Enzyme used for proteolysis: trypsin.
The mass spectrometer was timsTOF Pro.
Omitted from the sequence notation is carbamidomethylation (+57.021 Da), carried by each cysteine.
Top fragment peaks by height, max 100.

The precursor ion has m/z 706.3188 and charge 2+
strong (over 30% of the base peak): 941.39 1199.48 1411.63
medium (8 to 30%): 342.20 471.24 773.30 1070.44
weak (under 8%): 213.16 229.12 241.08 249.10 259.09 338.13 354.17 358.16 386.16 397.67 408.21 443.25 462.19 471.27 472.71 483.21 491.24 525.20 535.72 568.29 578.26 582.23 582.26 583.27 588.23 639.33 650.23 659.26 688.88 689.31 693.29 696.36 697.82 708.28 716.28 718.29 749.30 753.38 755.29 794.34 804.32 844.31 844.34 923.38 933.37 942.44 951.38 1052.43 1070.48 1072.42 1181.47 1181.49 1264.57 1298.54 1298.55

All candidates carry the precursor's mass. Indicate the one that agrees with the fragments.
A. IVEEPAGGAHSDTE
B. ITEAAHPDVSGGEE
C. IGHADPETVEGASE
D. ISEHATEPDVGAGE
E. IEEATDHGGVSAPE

It's A: IVEEPAGGAHSDTE.

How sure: near certain
Ions assigned:
941.39 y10
1411.63 prec
1199.48 y12
471.24 b4
342.20 b3
773.30 y8
1070.44 y11
1181.47 y12-H2O
588.23 y5
259.09 int. EE
443.25 a4
639.33 b6
844.34 y9
1298.55 y13
358.16 int. VEE
716.28 y7
1264.57 b13
213.16 b2
491.24 int. PAGGAH
1052.43 y11-H2O
923.38 y10-H2O
696.36 b7
755.29 y8-H2O
462.19 y10-H2O(2+)
249.10 y2
659.26 y6
753.38 b8
697.82 prec-NH3(2+)
582.26 b12(2+)
229.12 int. VE
568.29 b5
535.72 y11(2+)
241.08 int. EE-H2O